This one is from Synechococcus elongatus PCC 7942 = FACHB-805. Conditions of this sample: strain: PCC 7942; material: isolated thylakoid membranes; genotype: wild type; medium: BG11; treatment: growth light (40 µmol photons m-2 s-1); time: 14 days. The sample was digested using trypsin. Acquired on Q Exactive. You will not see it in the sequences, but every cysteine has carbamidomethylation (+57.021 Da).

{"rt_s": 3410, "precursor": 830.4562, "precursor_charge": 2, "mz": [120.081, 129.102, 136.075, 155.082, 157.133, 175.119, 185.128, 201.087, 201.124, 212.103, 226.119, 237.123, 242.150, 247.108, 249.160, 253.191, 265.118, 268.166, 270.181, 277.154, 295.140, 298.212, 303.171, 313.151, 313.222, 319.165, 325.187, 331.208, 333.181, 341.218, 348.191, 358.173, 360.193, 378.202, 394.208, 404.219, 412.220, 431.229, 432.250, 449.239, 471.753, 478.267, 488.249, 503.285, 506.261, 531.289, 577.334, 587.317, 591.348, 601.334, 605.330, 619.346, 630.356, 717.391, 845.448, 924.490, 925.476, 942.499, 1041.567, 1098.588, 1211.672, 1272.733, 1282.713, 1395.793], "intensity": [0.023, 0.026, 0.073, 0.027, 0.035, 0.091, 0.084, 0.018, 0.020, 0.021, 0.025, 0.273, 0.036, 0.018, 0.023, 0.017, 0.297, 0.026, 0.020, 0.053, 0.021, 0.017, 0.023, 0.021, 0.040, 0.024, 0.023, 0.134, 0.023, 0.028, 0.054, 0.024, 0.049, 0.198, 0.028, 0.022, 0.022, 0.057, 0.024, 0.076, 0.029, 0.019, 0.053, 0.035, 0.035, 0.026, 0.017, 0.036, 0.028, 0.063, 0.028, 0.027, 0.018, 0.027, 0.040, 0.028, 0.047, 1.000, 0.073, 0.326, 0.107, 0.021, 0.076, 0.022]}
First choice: TYLALGVPGASVAEGVR
Chance of being right: 0.99
Modified residues: none; Molecular formula: C74H122N20O23; Theoretical neutral mass: 1658.8992 Da; Precursor error: -0.8 ppm; Bond coverage: 12 of 16; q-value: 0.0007; Measured neutral mass: 1658.898 Da; Specificity: one end was not made by the enzyme
Annotated peaks: 942.499 (y10) | 1098.588 (y12) | 265.118 (b2) | 237.123 (a2) | 378.202 (b3) | 331.208 (y3) | 1211.672 (y13) | 175.119 (y1) | 185.128 (int(LA)) | 1282.713 (y14) | 449.239 (b4) | 1041.567 (y11) | 136.075 (Imm-Y) | 601.334 (b6-18) | 431.229 (b4-18) | 348.191 (int(YLA)) | 277.154 (int(YL)) | 360.193 (b3-18) | 925.476 (y10-17) | 845.448 (y9) | 242.150 (int(ALG)) | 157.133 (int(LA-28)) | 471.753 (y10^2) | 341.218 (int(ALGV)) | 591.348 (a6) | 924.490 (y10-18) | 155.082 (int(PG)) | 619.346 (b6) | 717.391 (y7) | 531.289 (y5) | 226.119 (int(PGA)) | 249.160 (int(YL-28)) | 325.187 (int(VPGA)) | 1395.793 (y15) | 412.220 (int(PGASV)) | 313.151 (int(PGAS)) | 270.181 (int(LGV)) | 630.356 (y6) | 201.087 (int(AE)) | 247.108 (b2-18) | 298.212 (int(LAL))